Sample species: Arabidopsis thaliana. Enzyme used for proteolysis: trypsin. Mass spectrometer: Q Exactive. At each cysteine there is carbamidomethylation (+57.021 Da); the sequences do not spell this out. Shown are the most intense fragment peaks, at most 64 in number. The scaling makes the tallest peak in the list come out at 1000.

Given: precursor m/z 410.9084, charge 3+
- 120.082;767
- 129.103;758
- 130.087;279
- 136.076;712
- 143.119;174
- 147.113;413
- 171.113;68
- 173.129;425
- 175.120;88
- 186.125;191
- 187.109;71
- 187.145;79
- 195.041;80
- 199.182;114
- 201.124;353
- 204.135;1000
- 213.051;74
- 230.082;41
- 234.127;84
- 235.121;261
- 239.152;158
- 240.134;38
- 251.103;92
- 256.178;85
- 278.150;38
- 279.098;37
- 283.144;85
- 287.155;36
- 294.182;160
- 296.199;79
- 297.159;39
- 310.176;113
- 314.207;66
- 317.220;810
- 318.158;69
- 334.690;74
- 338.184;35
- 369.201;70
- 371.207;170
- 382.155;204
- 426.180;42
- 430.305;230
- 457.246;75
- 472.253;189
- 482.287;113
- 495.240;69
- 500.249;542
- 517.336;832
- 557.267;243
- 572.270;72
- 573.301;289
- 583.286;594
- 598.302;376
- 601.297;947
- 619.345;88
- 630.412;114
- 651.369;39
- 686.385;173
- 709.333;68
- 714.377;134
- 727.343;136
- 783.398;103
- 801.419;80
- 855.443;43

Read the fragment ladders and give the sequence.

The precursor appears at m/z 410.9084 with charge 3+; its neutral mass is 1229.703 Da.

Series: y; read from: C-terminus; start: water plus a proton (19.018):
y1 147.113: +128.095 = K
y2 204.135: +57.022 = G
y3 317.220: +113.085 = L/I
y4 430.305: +113.085 = L/I
y5 517.336: +87.031 = S
What is left from the last y ion to MH+: 713.37 = a gap of unknown composition

b series read N-terminus first; origin at a proton (1.007):
b2 256.178: +255.171 = a gap that fits R + V (order open)
b3 371.207: +115.029 = D
b4 500.249: +129.042 = E
b5 601.297: +101.048 = T
b6 714.377: +113.080 = L/I
b7 801.419: +87.042 = S

These steps get as far as (255.171 Da)DETLSLLGK, leaving the gaps open. Any L could be I.

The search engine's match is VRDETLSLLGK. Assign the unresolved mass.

Gap 255.171 -> VR (255.170)
The whole peptide comes to 1229.698 Da, against 1229.703 measured.

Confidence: 0.99
What each peak is: 147.11 = y1 | 204.14 = y2 | 317.22 = y3 | 430.31 = y4 | 517.34 = y5 | 256.18 = b2 | 371.21 = b3 | 500.25 = b4 | 601.30 = b5 | 714.38 = b6 | 801.42 = b7 | 129.10 = y1-18 | 130.09 = y1-17 | 186.13 = y2-18 | 187.11 = y2-17 | 239.15 = b2-17 | 583.29 = b5-18 | 783.40 = b7-18 | 472.25 = a4 | 573.30 = a5 | 686.39 = a6 | 143.12 = int(LG-28) | 171.11 = int(LG) | 173.13 = int(LS-28) | 201.12 = int(LS) | 296.20 = int(LSL-18) | 314.21 = int(LSL)